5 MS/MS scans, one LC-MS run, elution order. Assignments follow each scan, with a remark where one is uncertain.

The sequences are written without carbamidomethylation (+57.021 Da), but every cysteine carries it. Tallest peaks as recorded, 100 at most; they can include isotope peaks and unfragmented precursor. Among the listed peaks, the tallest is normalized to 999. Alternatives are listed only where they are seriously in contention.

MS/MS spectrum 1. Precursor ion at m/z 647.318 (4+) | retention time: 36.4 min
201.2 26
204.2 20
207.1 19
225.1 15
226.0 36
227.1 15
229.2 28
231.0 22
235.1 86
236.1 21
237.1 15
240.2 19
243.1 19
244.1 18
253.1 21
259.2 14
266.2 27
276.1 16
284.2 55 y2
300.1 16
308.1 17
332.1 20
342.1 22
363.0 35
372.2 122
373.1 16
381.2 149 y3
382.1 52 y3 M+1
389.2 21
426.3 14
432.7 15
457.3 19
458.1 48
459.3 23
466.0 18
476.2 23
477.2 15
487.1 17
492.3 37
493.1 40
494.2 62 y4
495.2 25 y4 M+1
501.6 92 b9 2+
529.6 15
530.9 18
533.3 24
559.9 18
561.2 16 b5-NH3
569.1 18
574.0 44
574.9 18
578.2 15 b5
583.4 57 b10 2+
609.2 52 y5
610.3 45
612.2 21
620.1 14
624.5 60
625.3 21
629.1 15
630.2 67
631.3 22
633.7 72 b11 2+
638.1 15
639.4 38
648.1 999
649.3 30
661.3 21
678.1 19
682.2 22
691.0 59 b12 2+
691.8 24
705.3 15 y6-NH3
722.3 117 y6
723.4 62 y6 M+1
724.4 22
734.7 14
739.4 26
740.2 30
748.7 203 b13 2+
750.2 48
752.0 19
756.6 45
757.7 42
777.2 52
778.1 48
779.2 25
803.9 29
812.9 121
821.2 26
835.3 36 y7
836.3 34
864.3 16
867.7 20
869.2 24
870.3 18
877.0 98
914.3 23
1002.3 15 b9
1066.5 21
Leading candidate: R(cit)GMMTTVHSYTNDQQILDLPHK
Match probability: 35%
Alternatives: RGMMTTVHSYTN(deam)DQQILDLPHK 10%
Localization is not certain.

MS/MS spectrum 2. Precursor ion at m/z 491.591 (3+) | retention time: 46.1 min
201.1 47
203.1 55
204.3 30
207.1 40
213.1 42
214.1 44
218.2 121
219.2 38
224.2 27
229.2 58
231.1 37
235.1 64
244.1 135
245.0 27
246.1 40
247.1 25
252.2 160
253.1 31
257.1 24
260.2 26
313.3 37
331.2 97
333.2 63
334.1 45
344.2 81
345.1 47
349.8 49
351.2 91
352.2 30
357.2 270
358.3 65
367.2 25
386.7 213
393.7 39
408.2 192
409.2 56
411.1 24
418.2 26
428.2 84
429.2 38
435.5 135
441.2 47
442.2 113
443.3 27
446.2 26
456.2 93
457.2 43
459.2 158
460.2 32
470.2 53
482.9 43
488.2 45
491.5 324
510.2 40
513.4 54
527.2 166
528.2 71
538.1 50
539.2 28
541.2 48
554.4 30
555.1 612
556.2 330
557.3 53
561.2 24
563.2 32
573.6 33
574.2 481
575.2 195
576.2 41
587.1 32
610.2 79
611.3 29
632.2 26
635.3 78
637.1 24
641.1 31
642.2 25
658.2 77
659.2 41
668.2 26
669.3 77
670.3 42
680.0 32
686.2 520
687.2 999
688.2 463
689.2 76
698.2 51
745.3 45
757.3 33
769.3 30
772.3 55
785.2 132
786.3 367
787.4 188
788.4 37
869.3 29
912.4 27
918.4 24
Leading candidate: unassigned

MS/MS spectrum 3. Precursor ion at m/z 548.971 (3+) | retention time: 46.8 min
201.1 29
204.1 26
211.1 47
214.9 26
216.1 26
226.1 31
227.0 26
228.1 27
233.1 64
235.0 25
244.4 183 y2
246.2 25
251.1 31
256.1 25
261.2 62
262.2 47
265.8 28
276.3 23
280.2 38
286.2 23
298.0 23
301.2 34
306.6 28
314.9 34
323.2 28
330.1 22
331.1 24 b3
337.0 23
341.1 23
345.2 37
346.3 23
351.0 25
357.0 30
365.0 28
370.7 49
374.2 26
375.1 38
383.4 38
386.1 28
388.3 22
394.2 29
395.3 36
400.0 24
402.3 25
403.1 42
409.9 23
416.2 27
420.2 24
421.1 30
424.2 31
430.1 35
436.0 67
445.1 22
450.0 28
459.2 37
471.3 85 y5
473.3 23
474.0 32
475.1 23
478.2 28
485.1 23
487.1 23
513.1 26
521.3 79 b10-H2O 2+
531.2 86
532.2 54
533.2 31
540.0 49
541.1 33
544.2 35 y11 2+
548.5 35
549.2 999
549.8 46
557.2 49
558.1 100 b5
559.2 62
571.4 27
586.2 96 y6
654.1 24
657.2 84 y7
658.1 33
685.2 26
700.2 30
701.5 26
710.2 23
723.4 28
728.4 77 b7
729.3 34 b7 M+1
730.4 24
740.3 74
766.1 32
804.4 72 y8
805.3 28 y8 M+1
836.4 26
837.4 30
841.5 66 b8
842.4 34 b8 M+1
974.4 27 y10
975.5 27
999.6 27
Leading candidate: KDSQVLGLFADGGLPK
Match probability: 99%
Alternatives: n/a
Monoisotopic mass: 1643.8883 Da
Matched intensity: 21%
Protein: Alkaline phosphatase 3 (phoB, P19405)
Residues: 226-241

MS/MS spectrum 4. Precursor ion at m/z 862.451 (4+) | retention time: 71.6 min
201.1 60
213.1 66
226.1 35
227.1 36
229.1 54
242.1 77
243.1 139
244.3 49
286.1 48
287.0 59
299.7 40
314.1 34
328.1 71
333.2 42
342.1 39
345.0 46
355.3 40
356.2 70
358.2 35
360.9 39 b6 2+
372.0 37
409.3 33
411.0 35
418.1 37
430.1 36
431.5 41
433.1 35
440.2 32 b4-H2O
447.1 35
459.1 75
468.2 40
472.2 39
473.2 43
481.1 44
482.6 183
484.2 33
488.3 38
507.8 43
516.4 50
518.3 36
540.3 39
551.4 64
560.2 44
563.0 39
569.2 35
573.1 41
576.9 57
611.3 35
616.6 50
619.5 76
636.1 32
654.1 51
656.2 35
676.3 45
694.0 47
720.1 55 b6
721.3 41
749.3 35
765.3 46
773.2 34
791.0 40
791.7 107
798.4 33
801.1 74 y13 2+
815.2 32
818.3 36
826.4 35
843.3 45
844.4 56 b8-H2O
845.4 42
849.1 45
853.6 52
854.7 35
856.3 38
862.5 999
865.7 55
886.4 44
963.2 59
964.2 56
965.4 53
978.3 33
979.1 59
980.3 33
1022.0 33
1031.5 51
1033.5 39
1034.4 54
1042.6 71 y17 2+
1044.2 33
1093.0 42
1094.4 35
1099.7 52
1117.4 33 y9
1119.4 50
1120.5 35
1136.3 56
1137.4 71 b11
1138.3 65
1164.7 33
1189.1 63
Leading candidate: ARDDDFAATSSLIQNLQLLAWEKGIGMVWK(but)
Match probability: 55%
Alternatives: ARDDDFAATSSLIQNLQLLAWEK(but)GIGMVWK 25%
Localization is not certain.

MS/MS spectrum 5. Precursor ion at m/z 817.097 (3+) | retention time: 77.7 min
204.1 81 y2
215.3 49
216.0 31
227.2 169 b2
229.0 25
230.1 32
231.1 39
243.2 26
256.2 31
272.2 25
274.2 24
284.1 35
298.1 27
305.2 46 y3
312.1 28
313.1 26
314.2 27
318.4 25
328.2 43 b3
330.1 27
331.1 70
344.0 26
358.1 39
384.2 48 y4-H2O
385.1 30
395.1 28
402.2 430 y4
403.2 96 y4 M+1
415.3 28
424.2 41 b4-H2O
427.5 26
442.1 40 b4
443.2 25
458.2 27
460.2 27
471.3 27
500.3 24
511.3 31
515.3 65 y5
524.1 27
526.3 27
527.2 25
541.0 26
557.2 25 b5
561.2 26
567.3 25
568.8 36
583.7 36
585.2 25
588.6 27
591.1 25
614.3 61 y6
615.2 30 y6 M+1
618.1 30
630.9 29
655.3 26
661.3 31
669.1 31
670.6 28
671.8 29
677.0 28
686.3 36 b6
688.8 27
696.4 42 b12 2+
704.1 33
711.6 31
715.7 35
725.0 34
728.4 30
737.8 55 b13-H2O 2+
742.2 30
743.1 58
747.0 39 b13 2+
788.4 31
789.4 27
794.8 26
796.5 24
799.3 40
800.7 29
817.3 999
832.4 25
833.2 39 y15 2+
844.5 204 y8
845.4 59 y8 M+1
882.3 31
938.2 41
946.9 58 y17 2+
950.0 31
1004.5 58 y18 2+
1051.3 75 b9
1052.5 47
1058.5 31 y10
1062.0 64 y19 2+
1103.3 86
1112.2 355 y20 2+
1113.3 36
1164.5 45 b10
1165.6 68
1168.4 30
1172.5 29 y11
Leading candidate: LITNDEVEDILNTLTEVLPTGK with a sodium ion in place of a proton (+21.982 Da) (unlocalised)
Match probability: 90%
Alternatives: n/a
Protein: 3-oxo-glucose-6-phosphate:glutamate aminotransferase (ntdA, O07566)
Residues: 75-96

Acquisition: The material is from Bacillus subtilis subsp. subtilis NCIB 3610 = ATCC 6051 = DSM 10. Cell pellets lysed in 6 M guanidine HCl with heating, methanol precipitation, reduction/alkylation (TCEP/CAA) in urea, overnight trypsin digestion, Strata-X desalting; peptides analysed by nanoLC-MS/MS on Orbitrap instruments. Experimental condition: strain: NCIB 3610; material: pellicle biofilm cells; time: 28 h. Peptides were generated by digestion with trypsin. Spectra were acquired by HCD fragmentation. Fragment tolerance: 0.5 m/z.